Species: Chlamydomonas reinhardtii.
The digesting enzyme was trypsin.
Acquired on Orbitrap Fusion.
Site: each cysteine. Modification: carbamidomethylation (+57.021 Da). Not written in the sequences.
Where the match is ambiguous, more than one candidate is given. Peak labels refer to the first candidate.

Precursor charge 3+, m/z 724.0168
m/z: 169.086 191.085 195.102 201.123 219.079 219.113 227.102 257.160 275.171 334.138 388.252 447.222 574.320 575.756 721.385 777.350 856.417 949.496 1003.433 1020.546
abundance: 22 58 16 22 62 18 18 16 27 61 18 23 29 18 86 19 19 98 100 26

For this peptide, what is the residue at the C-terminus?
K, that is, lysine.

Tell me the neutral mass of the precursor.
2169.029 Da. Working: subtract the proton mass 1.00728 from the m/z, then multiply by 3.

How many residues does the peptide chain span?
Its length is 19 residues.

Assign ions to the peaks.
275.171 y2; 388.252 y3; 574.320 y5; 721.385 y6; 949.496 y8; 1020.546 y9; 219.079 b2; 777.350 b7; 1003.433 b9; 575.756 b10++; 257.160 y2-H2O; 191.085 a2; 201.123 internal SL; 219.113 internal FA; 227.102 internal PE; 334.138 internal FAD; 447.222 internal FADI

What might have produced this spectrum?
1) M[Oxidation]ASLKDDPEFADIFADIQK, probability 99%